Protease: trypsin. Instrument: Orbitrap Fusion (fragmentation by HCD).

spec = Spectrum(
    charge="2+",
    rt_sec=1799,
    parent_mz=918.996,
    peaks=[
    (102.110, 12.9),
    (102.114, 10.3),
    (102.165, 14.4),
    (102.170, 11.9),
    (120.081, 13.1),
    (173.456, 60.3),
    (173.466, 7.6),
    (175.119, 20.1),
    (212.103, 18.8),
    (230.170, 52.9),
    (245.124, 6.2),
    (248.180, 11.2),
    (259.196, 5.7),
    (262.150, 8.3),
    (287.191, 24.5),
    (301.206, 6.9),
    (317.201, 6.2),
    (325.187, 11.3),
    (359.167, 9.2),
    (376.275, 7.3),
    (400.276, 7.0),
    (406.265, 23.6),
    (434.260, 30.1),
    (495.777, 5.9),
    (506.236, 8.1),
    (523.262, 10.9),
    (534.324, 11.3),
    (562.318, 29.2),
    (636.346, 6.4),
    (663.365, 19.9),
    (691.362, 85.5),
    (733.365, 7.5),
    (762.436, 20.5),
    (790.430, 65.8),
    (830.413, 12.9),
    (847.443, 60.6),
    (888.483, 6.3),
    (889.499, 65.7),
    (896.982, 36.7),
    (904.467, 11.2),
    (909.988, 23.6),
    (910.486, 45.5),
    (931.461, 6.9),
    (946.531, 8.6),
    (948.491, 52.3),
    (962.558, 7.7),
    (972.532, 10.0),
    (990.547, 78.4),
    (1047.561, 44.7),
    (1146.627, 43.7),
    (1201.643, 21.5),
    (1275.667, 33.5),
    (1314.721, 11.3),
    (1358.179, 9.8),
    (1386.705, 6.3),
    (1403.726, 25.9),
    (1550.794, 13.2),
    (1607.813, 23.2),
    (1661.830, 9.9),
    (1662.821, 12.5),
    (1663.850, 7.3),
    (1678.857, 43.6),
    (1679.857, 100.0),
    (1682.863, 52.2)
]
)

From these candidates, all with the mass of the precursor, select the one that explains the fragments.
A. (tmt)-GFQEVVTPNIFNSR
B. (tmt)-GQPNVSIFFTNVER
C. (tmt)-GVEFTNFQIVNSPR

Choice A ((tmt)-GFQEVVTPNIFNSR). The b and y ions that match come to 20 for A, 3 for B and 3 for C.

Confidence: very high
Fragment matches: Imm-F 120.081, y1 175.119, int PN 212.103, intact tag 230.170, y2-NH3 245.124, a1 259.196, y2 262.150, b1 287.191, int PNI 325.187, y3-NH3 359.167, a2 406.265, b2 434.260, y4-NH3 506.236, y4 523.262, a3 534.324, b3 562.318, y5 636.346, a4 663.365, b4 691.362, y6-NH3 733.365, a5 762.436, b5 790.430, y7-NH3 830.413, y7 847.443, b6 889.499, p-H2O(2+) 909.988, p-NH3(2+) 910.486, y8-NH3 931.461, y8 948.491, b7-H2O 972.532, b7 990.547, y9 1047.561, y10 1146.627, b9 1201.643, y11 1275.667, b10 1314.721, y12-NH3 1386.705, y12 1403.726, y13 1550.794